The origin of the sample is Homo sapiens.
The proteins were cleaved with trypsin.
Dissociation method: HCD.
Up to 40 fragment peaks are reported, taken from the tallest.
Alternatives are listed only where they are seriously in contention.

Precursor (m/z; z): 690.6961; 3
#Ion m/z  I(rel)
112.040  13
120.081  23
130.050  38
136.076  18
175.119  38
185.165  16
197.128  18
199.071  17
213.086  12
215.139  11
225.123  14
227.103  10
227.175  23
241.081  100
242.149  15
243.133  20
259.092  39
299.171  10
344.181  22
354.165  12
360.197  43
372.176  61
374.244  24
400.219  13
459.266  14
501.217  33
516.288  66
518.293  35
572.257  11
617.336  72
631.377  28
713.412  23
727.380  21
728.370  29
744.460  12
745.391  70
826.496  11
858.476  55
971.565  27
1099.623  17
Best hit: [Acetyl]-SELEAQTGLQILQTGVGQR, probability 0.99
Elemental formula: C87H148N26O32 | Theoretical neutral mass: 2069.0753 Da | Share of listed intensity explained: 77% | Cleavages seen: 14 of 18 | Source protein: Receptor-type tyrosine-protein phosphatase-like N (PTPRN, Q16849) | Precursor neutral mass: 2069.066 Da
Assignments:
130.050 b1
175.119 y1
215.139 int EL-CO
225.123 int EL-H2O
227.175 int IL
241.081 b2-H2O
242.149 int LQ
243.133 int EL
259.092 b2
299.171 int GLQ
344.181 a3
354.165 b3-H2O
360.197 y3
372.176 b3
400.219 int QTGL
459.266 y4
501.217 b4
516.288 y5
572.257 b5
617.336 y6
727.380 y7-H2O
728.370 y7-NH3
745.391 y7
858.476 y8
971.565 y9
1099.623 y10